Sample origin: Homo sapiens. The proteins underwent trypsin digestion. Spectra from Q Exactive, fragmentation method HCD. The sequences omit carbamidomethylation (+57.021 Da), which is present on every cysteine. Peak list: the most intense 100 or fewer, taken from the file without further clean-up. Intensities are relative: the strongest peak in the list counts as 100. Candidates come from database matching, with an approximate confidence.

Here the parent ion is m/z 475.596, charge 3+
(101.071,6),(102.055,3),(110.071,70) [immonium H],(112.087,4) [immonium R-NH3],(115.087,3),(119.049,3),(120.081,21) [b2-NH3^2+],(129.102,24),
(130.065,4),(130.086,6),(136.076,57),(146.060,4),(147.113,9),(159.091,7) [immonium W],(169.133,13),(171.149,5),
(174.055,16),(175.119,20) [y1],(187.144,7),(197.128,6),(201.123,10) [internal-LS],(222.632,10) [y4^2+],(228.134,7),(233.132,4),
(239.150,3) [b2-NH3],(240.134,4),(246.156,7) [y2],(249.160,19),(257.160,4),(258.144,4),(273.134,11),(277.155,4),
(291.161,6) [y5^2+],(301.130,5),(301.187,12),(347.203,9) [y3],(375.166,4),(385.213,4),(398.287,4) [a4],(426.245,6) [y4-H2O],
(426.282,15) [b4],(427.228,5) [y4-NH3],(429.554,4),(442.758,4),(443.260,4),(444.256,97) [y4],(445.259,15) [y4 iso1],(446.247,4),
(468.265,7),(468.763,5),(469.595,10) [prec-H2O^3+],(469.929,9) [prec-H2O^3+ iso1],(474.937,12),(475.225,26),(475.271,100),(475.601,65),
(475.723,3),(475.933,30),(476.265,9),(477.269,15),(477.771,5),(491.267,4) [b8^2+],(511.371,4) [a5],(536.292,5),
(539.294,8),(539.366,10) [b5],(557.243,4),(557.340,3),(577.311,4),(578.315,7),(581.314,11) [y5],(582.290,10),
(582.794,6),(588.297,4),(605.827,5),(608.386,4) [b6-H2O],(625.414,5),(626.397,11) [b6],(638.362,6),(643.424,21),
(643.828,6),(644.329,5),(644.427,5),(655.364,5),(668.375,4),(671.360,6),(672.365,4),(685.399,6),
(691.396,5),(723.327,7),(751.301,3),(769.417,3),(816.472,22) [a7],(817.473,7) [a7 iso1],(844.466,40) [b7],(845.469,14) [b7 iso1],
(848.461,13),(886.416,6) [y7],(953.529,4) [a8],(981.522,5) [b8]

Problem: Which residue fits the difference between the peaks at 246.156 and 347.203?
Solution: A gap of 101.047 fits threonine (T), residue mass 101.048.

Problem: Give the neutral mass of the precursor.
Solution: Take the m/z, subtract 1.00728, multiply what remains by 3, and you get 1423.766 Da.

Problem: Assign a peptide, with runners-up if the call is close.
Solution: RVGILSW[Dioxidation]HPTAR, probability 0.90

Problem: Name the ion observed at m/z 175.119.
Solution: The ion y1 gives the peak at m/z 175.119; it corresponds to the last residue (R), charge 1+.

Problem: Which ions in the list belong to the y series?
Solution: y1, y2, y3, y4, y5 and y7.

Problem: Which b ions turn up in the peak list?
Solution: b4, b5, b6, b7 and b8.